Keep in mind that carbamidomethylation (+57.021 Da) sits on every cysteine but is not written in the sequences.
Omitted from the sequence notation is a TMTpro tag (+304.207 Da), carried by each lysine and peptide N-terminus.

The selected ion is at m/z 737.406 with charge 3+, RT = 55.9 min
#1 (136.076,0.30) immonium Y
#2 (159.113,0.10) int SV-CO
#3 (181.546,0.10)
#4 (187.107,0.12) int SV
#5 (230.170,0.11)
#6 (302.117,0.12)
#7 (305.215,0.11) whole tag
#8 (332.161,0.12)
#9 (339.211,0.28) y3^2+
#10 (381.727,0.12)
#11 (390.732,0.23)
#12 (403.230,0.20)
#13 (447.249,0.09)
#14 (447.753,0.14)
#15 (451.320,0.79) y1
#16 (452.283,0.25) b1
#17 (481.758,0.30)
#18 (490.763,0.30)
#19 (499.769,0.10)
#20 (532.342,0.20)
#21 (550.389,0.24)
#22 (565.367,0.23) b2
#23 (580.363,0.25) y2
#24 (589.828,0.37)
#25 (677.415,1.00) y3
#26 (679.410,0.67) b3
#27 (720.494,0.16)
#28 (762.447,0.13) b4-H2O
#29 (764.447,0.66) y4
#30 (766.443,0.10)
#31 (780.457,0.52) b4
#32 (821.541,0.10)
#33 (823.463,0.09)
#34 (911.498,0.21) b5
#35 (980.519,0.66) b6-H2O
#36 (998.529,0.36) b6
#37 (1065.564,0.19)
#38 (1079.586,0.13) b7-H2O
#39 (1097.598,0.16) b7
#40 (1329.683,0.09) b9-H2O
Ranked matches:
1) FLNTMSVYSVSPEK (0.99)
Chemical formula: C88[13C]14H162N18[15N]4O29S
Explained intensity: 68%
Backbone bonds with an ion: 11 of 13
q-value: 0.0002
Protein: Lysophosphatidic acid phosphatase type 6 (Acp6, Q8BP40)
Residues: 390-403
Species: Mus musculus
Measured neutral mass: 2209.196 Da
Order taken from the database: Y8-V10

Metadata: Species: Mus musculus. Conditions of this sample: material: cerebellum; tmt mix: wild type and Fmr1 knockout. Digestion protease: trypsin. Mass spectrometer Orbitrap Eclipse, fragmentation HCD.